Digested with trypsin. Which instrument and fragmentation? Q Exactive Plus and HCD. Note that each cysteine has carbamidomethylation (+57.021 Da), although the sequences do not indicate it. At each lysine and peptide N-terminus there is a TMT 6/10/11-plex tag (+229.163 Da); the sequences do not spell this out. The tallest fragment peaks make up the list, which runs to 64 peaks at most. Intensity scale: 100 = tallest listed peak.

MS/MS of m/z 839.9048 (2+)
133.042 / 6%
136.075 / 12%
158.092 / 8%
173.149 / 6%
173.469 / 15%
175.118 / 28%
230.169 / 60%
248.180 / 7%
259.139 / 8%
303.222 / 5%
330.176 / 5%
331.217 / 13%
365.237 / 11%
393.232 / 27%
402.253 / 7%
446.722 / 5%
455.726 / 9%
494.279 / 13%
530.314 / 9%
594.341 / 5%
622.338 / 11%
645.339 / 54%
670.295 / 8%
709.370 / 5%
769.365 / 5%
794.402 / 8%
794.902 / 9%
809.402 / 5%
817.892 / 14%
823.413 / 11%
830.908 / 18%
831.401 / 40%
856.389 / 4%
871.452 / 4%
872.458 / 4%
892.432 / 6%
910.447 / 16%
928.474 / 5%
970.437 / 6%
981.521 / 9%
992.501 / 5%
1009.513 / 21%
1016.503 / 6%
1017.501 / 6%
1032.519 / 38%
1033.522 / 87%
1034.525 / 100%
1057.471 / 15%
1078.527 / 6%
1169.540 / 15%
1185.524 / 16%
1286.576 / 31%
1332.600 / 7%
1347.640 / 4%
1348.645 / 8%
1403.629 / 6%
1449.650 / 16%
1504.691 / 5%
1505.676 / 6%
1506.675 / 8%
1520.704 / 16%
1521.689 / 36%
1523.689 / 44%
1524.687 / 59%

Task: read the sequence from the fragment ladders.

The precursor appears at m/z 839.9048 with charge 2+; its neutral mass is 1677.795 Da.

y series, read from the C-terminus, starting from water plus a proton (19.018):
y1 175.118: +156.100 = R
y? 670.295: +495.177 = unidentified residues
y? 769.365: +99.070 = V
y? 856.389: +87.024 = S
y? 970.437: +114.048 = N
y? 1057.471: +87.034 = S
y? 1185.524: +128.053 = Q
y? 1286.576: +101.052 = T
Difference between MH+ and the last y ion: 392.23 = Y with the terminal +229.16

We read the b series from the N-terminus, starting from a proton (1.007):
b1 393.232: +392.225 = Y with the terminal +229.16
b2 494.279: +101.047 = T
b3 622.338: +128.059 = Q
b4 709.370: +87.032 = S
b5 823.413: +114.043 = N
b6 910.447: +87.034 = S
b7 1009.513: +99.066 = V
b8 1169.540: +160.027 = C(+57.02)
b9 1332.600: +163.060 = Y
b11 1504.691: +172.091 = a mass that would fit A + T
MH+ minus water minus the last b ion: 156.10 = R

What the steps support is YTQSNSVCY<gap 172.091>R; they leave the rest open.

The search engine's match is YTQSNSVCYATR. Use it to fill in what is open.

AT accounts for the 172.091 gap (calc. 172.085).
Whole peptide: calculated 1677.798 Da, measured 1677.795.

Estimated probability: 99%
Interpreted peaks:
230.169	intact tag
1286.576	y_11
175.118	y_1
393.232	b_1
1009.513	b_7
910.447	b_6
1185.524	y_10
1169.540	b_8
1057.471	y_9
494.279	b_2
136.075	immonium Y
823.413	b_5
365.237	a_1
622.338	b_3
981.521	a_7
158.092	y_1-NH3
670.295	y_5
259.139	y_2-NH3
1332.600	b_9
133.042	immonium C(cam)
892.432	b_6-H2O
970.437	y_8
709.370	b_4
1504.691	b_11
769.365	y_6
594.341	a_3
330.176	y_3-NH3
856.389	y_7